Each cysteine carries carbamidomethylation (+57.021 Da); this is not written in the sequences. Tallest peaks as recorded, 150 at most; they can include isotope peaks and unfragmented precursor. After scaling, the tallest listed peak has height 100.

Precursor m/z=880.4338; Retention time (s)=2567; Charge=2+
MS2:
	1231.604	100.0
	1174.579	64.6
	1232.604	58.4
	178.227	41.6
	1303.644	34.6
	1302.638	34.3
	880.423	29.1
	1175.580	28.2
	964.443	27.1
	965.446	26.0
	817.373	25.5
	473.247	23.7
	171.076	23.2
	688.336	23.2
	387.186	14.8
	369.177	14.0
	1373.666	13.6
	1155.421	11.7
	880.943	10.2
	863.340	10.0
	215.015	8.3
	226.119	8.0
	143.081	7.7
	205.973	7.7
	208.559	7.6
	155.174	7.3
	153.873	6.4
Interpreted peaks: internal AA (143.081), internal AGP (226.119), b4-18 (369.177), b4 (387.186), y4 (473.247), y7 (688.336), y8 (817.373), y9 (964.443), y9 13C (965.446), y11 (1174.579), y11 13C (1175.580), y12 (1231.604), y12 13C (1232.604), y13 (1302.638), y13 13C (1303.644), y14 (1373.666)
Candidate sequences:
#1 TGLDAAGPLFEGSAPSNR [90%]
PTMs: none
Chemical formula: C75H118N22O27
Monoisotopic mass: 1758.8537 Da
Backbone bonds with an ion: 8 of 17
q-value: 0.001
Protein's organism: Homo sapiens
Measured neutral mass: 1758.853 Da
Specificity: one end was not made by the enzyme
Residues the ladder does not order: T1-D4, P8-L9, G12-A14, P15-R18

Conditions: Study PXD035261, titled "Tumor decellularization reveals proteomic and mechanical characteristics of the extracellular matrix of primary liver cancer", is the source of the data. The sample was obtained from Homo sapiens. Cleavage enzyme: trypsin. Fragmentation was carried out by HCD, with Orbitrap Fusion Lumos as the instrument.